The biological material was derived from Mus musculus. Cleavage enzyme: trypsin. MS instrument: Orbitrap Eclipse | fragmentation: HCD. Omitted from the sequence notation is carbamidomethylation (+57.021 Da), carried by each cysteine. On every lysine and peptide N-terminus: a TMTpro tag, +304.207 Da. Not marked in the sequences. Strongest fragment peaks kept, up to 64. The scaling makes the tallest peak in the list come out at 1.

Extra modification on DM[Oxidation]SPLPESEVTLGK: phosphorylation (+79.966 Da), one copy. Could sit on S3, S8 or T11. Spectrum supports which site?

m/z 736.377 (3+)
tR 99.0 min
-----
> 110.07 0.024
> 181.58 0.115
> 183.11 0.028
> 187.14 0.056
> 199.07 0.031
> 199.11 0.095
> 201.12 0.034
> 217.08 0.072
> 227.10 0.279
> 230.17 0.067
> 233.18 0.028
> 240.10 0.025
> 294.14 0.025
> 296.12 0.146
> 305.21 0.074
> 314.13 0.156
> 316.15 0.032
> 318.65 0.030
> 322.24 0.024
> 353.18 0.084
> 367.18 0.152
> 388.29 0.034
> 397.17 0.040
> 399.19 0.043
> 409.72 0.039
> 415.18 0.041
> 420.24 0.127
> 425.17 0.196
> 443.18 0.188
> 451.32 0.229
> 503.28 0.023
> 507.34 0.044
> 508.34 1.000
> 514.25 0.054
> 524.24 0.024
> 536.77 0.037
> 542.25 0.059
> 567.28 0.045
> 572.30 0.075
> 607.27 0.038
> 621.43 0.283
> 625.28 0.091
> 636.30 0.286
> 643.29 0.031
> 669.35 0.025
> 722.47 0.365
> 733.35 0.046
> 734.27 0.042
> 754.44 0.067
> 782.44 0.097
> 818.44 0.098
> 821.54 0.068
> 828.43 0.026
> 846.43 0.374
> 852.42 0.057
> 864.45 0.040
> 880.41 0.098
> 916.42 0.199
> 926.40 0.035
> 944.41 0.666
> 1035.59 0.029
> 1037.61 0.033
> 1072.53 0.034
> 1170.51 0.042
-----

b3 at 734.27, b5 at 944.41 and b7 at 1170.51 can be matched with the modification on S3, but not with it on S8. For y4 at 722.47, y5 at 821.54 and b5 at 944.41, S3 gives a match and placement on T11 gives none. The modification is on S3: DM[Oxidation]S[Phospho]PLPESEVTLGK.

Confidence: firm, 99%
Interpreted peaks: 451.32 is y1, 508.34 is y2, 621.43 is y3, 722.47 is y4, 821.54 is y5, 1037.61 is y7, 420.24 is b1, 567.28 is b2, 734.27 is b3, 944.41 is b5, 1170.51 is b7, 503.28 is b2-CH4SO, 636.30 is b3-H3PO4, 733.35 is b4-H3PO4, 846.43 is b5-H3PO4, 880.41 is b5-CH4SO, 926.40 is b5-H2O, 1072.53 is b7-H3PO4, 916.42 is a5, 183.11 is internal VT-H2O, 199.07 is internal ES-H2O, 199.11 is internal PE-CO, 201.12 is internal VT, 217.08 is internal ES, 227.10 is internal PE, 296.12 is internal PES-H2O, 314.13 is internal PES, 316.15 is internal SEV, 443.18 is internal PESE, 542.25 is internal PESEV, 643.29 is internal PESEVT, 305.21 is whole tag